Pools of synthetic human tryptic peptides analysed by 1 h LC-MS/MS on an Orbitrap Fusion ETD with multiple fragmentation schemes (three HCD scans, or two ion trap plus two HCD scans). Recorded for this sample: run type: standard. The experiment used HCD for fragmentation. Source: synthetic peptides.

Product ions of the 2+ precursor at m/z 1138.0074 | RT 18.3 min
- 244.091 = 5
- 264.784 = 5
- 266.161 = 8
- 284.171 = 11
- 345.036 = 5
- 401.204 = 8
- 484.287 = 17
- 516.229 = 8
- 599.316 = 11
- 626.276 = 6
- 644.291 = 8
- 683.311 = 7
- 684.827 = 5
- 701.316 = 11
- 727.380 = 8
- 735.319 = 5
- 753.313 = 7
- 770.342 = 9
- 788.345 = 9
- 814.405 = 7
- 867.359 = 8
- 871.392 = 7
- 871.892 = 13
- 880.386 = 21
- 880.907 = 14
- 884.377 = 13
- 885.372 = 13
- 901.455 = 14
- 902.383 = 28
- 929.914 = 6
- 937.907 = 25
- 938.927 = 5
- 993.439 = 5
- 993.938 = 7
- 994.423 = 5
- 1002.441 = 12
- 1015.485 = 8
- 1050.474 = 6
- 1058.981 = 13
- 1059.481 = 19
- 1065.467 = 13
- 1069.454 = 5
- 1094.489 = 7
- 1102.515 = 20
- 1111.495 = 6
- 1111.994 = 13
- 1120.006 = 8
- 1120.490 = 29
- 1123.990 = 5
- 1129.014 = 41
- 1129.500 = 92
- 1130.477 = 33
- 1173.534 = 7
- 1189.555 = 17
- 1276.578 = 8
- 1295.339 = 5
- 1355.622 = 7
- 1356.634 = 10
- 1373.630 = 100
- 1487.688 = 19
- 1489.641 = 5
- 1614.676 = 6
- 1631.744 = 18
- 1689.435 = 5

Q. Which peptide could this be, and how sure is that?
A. {"SALEDQGSNPSSSNSSQDSLHK": "confident, 99%"}

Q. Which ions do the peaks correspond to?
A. 1373.630: y13, 1129.500: p-NH3++, 1129.014: p-H2O++, 902.383: b9, 937.907: y18++, 880.386: y17++, 1102.515: y10, 1487.688: y14, 1059.481: y20++ isotope, 1631.744: y16, 484.287: y4, 1189.555: y11, 901.455: y8, 885.372: b9-NH3, 1058.981: y20++, 884.377: b9-H2O, 871.892: y17-NH3++, 1002.441: y19++, 599.316: y5, 284.171: y2, 701.316: b7, 1356.634: y13-H2O isotope, 770.342: b8-H2O, 788.345: b8, 644.291: b6, 1015.485: y9, 1276.578: y12, 516.229: b5, 401.204: b4, 266.161: y2-H2O, 727.380: y6, 993.938: y19-H2O++ isotope, 1355.622: y13-H2O, 814.405: y7, 683.311: b7-H2O, 871.392: y17-H2O++, 1094.489: y21++, 1614.676: y16-NH3, 1050.474: y20-NH3++, 626.276: b6-H2O, 993.439: y19-H2O++, 244.091: int DQ, 1069.454: b11-NH3

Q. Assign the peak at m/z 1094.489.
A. m/z 1094.489 is identified as y21++, representing the last 21 residues (ALEDQGSNPSSSNSSQDSLHK), charge 2+.

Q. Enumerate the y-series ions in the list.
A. y2, y4, y5, y6, y7, y8, y9, y10, y11, y12, y13, y14, y16, y17, y18, y19, y20 and y21.